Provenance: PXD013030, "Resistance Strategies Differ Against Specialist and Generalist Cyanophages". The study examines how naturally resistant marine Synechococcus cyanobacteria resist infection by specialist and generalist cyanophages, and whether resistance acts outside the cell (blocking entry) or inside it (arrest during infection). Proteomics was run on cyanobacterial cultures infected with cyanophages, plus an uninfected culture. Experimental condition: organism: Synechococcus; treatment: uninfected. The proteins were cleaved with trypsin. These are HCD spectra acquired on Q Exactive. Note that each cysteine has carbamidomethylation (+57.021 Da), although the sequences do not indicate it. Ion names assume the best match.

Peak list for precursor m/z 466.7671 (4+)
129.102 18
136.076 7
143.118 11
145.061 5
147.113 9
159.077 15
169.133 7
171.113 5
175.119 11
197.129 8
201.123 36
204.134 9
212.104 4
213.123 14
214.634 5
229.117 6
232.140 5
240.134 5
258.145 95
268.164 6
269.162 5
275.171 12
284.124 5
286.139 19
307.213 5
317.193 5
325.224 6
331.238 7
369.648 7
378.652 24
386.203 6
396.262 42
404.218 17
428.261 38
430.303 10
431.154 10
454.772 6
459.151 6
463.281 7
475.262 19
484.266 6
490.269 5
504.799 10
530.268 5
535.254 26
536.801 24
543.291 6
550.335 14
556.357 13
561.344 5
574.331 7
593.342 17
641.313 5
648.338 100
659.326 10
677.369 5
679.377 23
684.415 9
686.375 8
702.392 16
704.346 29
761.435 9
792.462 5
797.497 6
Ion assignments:
mz,ion
175.119,y1 +R
232.140,y2 +G
428.261,y4 +PV
214.634,y4^2
556.357,y5 +K
684.415,y6 +Q
797.497,y7 +L
463.281,y8^2 +Q
536.801,y9^2 +M[+15.9949]
593.342,y10^2 +L
686.375,y12^2 +GE
490.269,y13^3 +P
325.224,b3 +KPV
396.262,b4 +A
550.335,b6 +PG
679.377,b7 +E
792.462,b8 +L
454.772,y8-NH3^2
504.799,y9-CH4SO^2
561.344,y10-CH4SO^2
677.369,y12-H2O^2
307.213,b3-H2O
268.164,internal PVA
284.124,internal PGE
Best candidate: KPVAPGELM[+15.9949]QLQKPVGR (confidence 99%)
Elemental formula: C82H142N24O23S; Bonds covered: 13 of 16; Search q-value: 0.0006; Precursor neutral mass: 1863.039 Da; Order not fixed by the main ion series: K1-V3, P14-V15